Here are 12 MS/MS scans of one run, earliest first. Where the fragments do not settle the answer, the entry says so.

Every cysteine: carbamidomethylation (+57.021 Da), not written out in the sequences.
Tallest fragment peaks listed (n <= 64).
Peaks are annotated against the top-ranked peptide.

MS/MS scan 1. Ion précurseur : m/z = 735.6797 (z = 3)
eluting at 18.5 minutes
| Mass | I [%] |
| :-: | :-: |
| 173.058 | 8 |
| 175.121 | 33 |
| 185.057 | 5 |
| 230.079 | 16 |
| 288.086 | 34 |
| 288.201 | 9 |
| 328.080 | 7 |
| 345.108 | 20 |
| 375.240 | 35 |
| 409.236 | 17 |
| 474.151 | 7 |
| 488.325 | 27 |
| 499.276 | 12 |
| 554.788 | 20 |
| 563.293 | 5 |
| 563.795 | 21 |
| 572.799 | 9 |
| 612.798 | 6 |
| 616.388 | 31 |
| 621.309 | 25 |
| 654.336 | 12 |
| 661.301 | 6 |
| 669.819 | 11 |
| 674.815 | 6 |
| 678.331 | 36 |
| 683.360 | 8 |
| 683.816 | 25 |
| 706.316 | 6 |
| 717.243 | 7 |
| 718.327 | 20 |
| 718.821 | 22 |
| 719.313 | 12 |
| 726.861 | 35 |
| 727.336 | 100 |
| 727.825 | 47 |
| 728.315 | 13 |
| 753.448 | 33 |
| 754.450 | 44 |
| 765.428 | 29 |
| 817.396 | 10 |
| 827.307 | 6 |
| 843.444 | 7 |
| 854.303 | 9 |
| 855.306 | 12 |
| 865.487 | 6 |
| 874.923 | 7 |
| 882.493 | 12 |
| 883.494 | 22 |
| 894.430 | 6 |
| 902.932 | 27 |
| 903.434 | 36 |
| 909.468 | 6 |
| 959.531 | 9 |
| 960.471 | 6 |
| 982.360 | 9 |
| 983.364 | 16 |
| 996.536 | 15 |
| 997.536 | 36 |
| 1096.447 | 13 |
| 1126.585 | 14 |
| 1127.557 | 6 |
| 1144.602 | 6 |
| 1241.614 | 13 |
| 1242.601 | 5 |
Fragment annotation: 175.121 y1 +R | 409.236 y3 +PH | 765.428 y6 +PMK | 1144.602 y10 | 572.799 y10^2+ | 654.336 y11^2+ +Y | 817.396 y13^2+ +YY | 902.932 y15^2+ +GN | 678.331 y17^3+ +DI | 173.058 b2 +DG | 288.086 b3 +D | 1127.557 y10-NH3 | 903.434 y15^2+ isotope
Peptide call: DGDIGNYYYGQGHPMKPHR
Confidence: 0.99
Modified residues: none
Mass error: +14.3 ppm
Observed mass: 2204.017 Da

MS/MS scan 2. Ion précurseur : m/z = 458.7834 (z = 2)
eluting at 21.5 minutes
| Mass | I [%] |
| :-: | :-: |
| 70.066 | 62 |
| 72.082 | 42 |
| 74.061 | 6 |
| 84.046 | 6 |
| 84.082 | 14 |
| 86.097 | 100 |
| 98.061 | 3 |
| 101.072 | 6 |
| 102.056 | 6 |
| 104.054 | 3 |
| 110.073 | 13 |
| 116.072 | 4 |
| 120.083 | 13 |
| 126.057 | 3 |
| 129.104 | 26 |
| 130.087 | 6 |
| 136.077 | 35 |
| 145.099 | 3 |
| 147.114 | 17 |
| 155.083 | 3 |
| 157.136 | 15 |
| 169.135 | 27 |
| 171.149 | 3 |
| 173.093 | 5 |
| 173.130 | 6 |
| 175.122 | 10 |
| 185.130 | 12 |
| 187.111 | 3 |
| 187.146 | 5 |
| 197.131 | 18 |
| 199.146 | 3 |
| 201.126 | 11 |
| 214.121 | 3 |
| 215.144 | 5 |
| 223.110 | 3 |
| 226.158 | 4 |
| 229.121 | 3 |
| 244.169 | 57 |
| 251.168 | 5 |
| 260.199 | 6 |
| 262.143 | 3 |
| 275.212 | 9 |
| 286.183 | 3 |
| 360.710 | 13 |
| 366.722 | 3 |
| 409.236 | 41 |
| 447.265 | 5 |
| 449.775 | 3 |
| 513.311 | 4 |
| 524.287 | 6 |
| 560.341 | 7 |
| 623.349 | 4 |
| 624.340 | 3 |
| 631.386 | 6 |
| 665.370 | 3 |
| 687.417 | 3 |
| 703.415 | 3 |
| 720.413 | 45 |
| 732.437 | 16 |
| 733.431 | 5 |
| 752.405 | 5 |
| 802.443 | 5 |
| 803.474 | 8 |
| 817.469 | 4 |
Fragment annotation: 147.114 y1 +K | 275.212 y2 +K | 447.265 y4 +GD | 631.386 y6 +AL | 732.437 y7 +T | 366.722 y7^2+ | 803.474 y8 +A | 185.130 b2 +LA | 286.183 b3 +T | 129.104 y1-H2O | 130.087 y1-NH3 | 624.340 b7-H2O | 157.136 a2 | 449.775 p-H2O^2+ | 74.061 imm(T) | 84.082 imm(K-NH3) | 86.097 imm(L/I)
Peptide call: LATALGDKK
Confidence: 0.95
Modified residues: none
Mass error: +14.5 ppm
Observed mass: 915.552 Da

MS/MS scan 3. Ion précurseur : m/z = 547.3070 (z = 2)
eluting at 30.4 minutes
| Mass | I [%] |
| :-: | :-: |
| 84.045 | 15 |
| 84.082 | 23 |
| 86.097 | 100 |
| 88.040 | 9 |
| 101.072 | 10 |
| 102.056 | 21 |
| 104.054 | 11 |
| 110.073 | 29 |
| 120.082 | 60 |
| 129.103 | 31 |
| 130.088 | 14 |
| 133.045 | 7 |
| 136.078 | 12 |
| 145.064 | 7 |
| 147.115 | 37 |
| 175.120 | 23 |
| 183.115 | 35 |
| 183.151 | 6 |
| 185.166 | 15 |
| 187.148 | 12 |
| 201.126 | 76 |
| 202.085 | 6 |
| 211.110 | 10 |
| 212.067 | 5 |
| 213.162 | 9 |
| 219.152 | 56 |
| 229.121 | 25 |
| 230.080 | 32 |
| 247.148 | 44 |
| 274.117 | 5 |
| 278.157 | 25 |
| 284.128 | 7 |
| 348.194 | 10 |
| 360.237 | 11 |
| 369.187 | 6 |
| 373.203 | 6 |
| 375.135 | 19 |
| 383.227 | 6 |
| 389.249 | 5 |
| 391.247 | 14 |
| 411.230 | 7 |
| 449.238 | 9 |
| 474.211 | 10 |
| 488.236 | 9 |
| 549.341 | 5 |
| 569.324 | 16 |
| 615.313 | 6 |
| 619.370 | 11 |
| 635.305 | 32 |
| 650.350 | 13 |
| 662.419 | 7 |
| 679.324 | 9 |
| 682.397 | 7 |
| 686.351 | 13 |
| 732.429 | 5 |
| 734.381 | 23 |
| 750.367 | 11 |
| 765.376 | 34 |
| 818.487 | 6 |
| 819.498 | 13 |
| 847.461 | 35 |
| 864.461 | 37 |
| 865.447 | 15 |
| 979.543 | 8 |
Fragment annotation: 147.115 y1 +K | 348.194 y4 +GSG | 449.238 y5 +T | 635.305 y7 +GE | 734.381 y8 +V | 847.461 y9 +L | 247.148 b2 +FV | 360.237 b3 +L | 129.103 y1-H2O | 130.088 y1-NH3 | 219.152 a2 | 202.085 int GSG | 84.045 imm(E-H2O) | 84.082 imm(K-NH3) | 86.097 imm(L/I) | 102.056 imm(E) | 120.082 imm(F)
Peptide call: FVLVGETGSGK
Confidence: 0.99
Modified residues: none
Mass error: +16.4 ppm
Observed mass: 1092.599 Da

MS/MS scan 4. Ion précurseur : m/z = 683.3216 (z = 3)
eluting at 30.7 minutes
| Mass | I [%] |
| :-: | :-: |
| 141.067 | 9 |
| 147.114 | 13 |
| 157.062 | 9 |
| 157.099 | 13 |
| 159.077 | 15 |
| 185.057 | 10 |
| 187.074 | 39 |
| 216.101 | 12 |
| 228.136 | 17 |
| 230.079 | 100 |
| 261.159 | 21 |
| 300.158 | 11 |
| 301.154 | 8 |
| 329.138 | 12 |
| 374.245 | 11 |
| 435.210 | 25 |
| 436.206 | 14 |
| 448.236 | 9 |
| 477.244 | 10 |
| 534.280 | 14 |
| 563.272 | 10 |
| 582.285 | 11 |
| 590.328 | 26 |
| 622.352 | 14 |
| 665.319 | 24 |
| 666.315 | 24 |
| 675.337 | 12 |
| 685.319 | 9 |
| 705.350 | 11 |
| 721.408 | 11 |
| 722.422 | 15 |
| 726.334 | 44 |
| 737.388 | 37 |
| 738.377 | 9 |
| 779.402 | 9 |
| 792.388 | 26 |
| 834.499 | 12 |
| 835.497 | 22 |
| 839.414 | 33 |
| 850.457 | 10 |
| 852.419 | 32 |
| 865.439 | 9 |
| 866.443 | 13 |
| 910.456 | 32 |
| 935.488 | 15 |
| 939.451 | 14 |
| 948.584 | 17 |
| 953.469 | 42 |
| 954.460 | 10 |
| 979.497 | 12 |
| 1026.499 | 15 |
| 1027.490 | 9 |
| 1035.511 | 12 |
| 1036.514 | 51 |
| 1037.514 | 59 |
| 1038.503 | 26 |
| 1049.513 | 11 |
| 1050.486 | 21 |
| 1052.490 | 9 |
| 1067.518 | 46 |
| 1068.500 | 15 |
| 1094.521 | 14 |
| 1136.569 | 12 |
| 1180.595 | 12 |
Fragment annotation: 477.244 y4 | 590.328 y5 +L | 705.350 y6 +D | 792.388 y7 +S | 939.451 y8 +F | 1026.499 y9 +S | 685.319 b8 | 157.099 a2
Peptide call: SPPSSSAASSYSFSDLNSTR
Confidence: 0.90
Modified residues: none
Mass error: +14.6 ppm
Observed mass: 2046.943 Da

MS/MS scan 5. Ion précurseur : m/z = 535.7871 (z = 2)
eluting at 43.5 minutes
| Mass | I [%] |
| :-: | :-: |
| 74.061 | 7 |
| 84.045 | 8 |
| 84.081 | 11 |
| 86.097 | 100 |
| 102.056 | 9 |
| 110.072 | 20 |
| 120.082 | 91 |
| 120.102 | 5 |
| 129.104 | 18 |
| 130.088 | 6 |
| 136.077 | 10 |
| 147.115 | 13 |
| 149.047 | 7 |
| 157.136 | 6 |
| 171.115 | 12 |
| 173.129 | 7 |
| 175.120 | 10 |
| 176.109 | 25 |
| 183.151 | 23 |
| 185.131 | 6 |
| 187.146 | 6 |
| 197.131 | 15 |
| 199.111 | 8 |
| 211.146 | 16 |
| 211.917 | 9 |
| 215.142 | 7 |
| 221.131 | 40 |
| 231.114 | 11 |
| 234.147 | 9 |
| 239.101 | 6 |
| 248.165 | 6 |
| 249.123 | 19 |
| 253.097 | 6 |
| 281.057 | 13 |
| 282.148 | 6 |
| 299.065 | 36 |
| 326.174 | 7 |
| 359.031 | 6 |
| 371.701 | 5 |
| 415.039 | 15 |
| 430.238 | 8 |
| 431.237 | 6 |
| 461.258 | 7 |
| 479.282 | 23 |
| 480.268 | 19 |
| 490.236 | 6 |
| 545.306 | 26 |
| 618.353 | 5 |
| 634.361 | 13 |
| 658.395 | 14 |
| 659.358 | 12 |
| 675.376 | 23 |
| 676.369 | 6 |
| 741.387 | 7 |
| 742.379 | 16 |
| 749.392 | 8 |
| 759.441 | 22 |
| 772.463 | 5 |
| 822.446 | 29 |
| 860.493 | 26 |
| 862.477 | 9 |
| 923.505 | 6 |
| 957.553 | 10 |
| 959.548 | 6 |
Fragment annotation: 147.115 y1 +K | 234.147 y2 +S | 618.353 y6 | 675.376 y7 +G | 822.446 y8 +F | 923.505 y9 +T | 249.123 b2 +FT | 129.104 y1-H2O | 130.088 y1-NH3 | 231.114 b2-H2O | 221.131 a2 | 74.061 imm(T) | 84.081 imm(K-NH3) | 120.082 imm(F)
Peptide call: FTFGADVVSK
Confidence: 0.99
Modified residues: none
Mass error: +14.2 ppm
Observed mass: 1069.560 Da

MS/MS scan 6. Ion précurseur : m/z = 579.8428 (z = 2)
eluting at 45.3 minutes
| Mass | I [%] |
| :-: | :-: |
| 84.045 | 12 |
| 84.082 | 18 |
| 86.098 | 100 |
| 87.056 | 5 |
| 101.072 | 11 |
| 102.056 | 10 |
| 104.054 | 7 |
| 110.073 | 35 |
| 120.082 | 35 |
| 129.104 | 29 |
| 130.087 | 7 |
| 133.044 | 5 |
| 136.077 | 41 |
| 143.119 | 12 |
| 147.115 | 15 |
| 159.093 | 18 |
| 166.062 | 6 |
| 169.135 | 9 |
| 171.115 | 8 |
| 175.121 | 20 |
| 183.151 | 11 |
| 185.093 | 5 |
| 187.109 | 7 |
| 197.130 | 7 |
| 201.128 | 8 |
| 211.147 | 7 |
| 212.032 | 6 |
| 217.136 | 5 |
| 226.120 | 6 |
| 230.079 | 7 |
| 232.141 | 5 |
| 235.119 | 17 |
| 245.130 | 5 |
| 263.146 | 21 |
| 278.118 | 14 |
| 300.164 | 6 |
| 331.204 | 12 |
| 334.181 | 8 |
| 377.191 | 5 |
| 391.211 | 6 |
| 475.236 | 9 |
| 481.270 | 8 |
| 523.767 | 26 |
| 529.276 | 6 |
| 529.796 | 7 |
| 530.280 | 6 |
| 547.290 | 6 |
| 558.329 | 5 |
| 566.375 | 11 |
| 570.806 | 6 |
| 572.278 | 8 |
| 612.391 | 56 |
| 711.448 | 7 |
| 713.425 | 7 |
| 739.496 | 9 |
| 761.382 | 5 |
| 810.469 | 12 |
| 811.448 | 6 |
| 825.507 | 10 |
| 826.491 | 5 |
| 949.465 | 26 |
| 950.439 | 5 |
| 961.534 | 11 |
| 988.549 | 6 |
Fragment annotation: 175.121 y1 +R | 612.391 y6 | 711.448 y7 +V | 825.507 y8 +N | 988.549 y9 +Y | 171.115 b2 +GI | 334.181 b3 +Y | 547.290 b5 +NV | 529.276 b5-H2O | 143.119 a2 | 86.098 imm(L/I) | 87.056 imm(N) | 136.077 imm(Y)
Peptide call: GIYNVPVAAVR
Confidence: 0.98
Modified residues: none
Mass error: +13.2 ppm
Observed mass: 1157.671 Da

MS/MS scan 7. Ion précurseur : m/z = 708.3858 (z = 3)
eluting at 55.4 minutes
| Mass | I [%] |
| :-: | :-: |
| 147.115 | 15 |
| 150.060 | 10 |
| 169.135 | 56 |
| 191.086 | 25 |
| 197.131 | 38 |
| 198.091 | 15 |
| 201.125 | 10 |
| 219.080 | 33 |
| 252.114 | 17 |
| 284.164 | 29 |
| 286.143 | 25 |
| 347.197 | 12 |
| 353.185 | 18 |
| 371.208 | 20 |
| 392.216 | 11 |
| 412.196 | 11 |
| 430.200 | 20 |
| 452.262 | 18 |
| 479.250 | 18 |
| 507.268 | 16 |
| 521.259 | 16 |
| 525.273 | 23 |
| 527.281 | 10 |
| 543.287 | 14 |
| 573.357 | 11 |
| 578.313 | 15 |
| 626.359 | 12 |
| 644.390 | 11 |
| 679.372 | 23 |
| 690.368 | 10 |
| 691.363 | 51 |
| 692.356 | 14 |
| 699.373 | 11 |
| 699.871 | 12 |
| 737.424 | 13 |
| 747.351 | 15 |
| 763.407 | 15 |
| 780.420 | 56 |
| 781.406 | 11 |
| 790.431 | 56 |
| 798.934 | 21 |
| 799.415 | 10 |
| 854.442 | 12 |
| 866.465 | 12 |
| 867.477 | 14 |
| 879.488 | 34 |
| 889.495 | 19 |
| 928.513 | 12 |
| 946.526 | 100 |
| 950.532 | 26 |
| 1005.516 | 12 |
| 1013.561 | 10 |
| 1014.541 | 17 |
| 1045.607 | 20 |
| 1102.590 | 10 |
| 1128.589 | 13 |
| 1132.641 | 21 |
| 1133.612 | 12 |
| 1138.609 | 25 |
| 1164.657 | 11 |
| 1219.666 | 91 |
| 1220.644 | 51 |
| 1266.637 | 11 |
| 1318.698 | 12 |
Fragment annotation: 573.357 y5 | 644.390 y6 +A | 763.407 y15^2+ | 798.934 y16^2+ +A | 1005.516 y20^2+ | 286.143 b3 +IGD | 527.281 b5 +LQ | 854.442 y17-NH3^2+ | 525.273 b10-H2O^2+
Peptide call: IGDLQAFQGHGAGNLAGLK[Carbamyl]GR
Confidence: 0.25
Observed mass: 2122.136 Da

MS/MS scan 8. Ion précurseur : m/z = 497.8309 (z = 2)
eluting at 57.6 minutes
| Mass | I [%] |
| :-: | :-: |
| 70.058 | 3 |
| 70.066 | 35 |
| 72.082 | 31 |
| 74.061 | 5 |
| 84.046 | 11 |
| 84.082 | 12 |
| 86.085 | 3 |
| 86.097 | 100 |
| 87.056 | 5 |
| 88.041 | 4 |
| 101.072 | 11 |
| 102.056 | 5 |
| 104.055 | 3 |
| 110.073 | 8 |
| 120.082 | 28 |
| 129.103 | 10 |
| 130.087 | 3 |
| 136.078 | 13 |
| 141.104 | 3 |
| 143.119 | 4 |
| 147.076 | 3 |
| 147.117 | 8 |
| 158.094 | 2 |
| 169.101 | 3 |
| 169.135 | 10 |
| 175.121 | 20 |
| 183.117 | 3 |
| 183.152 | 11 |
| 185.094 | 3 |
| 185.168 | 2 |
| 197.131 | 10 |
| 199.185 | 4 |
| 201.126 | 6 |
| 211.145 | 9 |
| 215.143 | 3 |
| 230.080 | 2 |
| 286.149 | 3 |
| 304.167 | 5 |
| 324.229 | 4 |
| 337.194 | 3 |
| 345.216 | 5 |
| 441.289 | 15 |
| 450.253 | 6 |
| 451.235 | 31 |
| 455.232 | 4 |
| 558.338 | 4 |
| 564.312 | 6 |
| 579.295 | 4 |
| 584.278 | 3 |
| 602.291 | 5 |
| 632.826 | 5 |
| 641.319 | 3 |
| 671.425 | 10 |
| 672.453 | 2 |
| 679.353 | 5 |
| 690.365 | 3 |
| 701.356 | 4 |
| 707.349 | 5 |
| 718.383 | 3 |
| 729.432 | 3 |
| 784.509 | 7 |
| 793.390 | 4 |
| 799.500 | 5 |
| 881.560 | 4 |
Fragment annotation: 175.121 y1 +R | 558.338 y5 | 671.425 y6 +L | 784.509 y7 +L | 881.560 y8 +P | 441.289 y8^2+ | 211.145 b2 +IP | 324.229 b3 +L | 158.094 y1-NH3 | 183.152 a2 | 70.066 imm(P) | 72.082 imm(V) | 84.046 imm(Q-NH3) | 86.097 imm(L/I) | 101.072 imm(Q)
Peptide call: IPLLVQGVR
Confidence: 0.98
Modified residues: none
Mass error: +13.8 ppm
Observed mass: 993.647 Da

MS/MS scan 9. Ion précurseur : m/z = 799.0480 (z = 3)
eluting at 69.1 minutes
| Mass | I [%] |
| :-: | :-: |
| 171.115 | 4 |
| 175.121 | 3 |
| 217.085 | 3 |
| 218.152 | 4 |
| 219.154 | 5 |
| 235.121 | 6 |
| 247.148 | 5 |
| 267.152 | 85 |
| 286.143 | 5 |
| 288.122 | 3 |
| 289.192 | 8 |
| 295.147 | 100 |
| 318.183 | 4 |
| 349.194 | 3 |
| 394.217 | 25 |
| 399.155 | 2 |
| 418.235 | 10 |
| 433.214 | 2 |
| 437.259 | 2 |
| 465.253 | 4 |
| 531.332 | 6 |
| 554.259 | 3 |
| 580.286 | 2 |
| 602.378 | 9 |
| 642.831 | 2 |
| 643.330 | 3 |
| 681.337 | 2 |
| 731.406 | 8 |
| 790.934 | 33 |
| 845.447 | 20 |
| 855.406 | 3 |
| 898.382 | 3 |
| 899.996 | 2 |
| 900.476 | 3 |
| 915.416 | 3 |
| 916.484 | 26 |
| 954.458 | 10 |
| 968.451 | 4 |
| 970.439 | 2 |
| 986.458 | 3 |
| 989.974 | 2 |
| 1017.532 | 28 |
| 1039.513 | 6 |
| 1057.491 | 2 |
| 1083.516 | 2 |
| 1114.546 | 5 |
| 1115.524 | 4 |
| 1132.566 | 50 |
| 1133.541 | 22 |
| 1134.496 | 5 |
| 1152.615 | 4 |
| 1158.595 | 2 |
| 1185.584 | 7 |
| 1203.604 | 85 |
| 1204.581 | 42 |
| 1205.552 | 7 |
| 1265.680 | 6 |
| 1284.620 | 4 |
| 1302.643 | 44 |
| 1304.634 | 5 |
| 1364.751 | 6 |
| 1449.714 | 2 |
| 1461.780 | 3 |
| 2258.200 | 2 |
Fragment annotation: 175.121 y1 +R | 855.406 y7 | 970.439 y8 +D | 1083.516 y9 +L | 954.458 y16^2+ | 989.974 y17^2+ +A | 1133.541 y20^2+ +ATD | 399.155 b4-H2O
Peptide call: EATDAPEQVEEILDHSEQQAR
Confidence: 0.70
Observed mass: 2394.122 Da

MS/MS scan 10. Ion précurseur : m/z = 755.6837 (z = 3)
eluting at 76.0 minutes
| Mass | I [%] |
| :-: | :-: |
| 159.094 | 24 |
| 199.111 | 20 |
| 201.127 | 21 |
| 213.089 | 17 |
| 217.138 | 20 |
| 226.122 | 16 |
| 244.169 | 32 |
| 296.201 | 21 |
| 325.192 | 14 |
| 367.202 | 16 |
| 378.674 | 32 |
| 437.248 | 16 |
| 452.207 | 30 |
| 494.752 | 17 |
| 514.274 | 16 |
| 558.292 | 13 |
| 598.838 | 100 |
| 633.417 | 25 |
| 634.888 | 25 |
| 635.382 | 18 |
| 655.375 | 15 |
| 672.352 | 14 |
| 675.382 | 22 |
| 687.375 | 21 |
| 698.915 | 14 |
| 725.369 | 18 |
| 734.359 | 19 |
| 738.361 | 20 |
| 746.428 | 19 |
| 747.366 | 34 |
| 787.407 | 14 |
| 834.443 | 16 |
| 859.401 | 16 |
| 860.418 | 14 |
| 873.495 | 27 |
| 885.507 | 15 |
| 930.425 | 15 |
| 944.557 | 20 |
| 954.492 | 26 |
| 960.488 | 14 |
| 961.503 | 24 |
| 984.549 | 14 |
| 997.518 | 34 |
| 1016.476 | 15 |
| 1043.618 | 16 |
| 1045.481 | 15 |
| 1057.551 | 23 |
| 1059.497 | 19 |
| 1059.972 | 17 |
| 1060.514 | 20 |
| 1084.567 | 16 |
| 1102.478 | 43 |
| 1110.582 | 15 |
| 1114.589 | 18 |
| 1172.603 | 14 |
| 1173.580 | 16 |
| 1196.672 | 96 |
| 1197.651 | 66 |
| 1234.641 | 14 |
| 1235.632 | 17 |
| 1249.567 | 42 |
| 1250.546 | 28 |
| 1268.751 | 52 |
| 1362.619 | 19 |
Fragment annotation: 367.202 y3 +GYK | 514.274 y4 +F | 930.425 y8 | 1102.478 y10 +GD | 1249.567 y11 +F | 1362.619 y12 +L | 1059.497 y18^2+ | 452.207 b7^2+ | 1016.476 b8 +L | 1059.972 b18^2+ | 217.138 a2
Peptide call: FPEYTHQLFGDDETAFGYK
Confidence: 0.75
Observed mass: 2264.029 Da

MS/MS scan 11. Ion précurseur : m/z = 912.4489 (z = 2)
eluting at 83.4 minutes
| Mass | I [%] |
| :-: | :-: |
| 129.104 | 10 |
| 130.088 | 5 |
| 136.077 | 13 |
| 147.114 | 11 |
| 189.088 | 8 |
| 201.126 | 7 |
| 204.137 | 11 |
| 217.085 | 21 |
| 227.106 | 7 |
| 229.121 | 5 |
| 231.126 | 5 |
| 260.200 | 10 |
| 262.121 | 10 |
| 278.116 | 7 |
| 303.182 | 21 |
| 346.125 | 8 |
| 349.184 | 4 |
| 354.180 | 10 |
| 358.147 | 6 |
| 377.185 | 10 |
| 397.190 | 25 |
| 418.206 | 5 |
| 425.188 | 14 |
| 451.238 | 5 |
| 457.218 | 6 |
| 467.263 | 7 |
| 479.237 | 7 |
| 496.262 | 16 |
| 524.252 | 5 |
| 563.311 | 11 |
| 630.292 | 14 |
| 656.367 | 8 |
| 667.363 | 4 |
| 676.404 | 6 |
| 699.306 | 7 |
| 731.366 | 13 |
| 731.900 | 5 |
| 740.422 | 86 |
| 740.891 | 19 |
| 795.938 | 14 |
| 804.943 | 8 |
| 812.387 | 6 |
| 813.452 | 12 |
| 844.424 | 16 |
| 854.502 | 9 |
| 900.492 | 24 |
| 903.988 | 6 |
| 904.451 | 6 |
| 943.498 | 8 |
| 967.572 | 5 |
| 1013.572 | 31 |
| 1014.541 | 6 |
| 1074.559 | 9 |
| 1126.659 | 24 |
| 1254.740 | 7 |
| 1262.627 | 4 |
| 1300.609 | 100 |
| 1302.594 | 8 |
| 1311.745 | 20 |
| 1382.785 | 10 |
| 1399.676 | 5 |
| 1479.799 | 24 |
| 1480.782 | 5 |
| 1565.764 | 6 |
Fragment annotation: 303.182 y2 +QR | 418.206 y3 +D | 630.292 y5 +PD | 844.424 y7 +LT | 943.498 y8 +V | 1300.609 y11 +PEM | 1399.676 y12 +V | 262.121 b3 +FGG | 425.188 b4 +Y | 524.252 b5 +V | 397.190 a4 | 496.262 a5 | 278.116 int GGY | 358.147 int PEM | 377.185 int GGYV | 457.218 int VPEM | 136.077 imm(Y)
Peptide call: FGGYVPEMVLTPDDQR
Confidence: 0.99
Modified residues: none
Mass error: +14.9 ppm
Observed mass: 1822.883 Da

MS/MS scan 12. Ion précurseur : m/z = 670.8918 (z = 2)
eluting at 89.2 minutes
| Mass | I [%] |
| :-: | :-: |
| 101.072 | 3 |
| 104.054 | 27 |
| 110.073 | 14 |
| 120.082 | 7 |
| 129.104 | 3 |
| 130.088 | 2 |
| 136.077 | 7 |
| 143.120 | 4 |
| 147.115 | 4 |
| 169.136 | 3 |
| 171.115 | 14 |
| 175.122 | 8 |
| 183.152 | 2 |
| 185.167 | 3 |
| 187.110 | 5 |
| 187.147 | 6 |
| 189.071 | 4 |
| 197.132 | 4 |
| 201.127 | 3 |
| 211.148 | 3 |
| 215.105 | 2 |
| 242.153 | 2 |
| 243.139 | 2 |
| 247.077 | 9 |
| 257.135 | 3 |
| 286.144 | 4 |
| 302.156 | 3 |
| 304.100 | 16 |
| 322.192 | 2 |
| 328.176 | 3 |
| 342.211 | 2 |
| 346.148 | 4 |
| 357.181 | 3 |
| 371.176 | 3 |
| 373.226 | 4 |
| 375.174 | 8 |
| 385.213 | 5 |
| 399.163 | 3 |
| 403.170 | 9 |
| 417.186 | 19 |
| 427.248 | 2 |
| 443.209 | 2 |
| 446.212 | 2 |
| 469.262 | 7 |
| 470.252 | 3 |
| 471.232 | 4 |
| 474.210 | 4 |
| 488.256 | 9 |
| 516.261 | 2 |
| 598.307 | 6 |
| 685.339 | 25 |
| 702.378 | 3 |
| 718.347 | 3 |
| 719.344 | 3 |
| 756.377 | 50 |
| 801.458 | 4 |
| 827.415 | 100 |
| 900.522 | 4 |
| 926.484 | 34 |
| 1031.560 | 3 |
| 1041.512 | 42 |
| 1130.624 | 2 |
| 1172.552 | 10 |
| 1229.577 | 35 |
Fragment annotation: 175.122 y1 +R | 373.226 y3 +PT | 488.256 y4 +D | 702.378 y6 +TL | 801.458 y7 +V | 900.522 y8 +V | 1031.560 y9 +M | 1130.624 y10 +V | 211.148 b2 +IP | 471.232 y4-NH3 | 183.152 a2 | 104.054 imm(M)
Peptide call: IPVMVVTLDPTR
Confidence: 0.70
Observed mass: 1339.769 Da

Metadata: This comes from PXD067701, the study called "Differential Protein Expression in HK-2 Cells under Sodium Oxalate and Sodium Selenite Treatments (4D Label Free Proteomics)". The analysed material came from Homo sapiens. Recorded for this sample: strain: HK-2; material: cells. Digestion of the proteins employed trypsin. Measured on Q Exactive (HCD).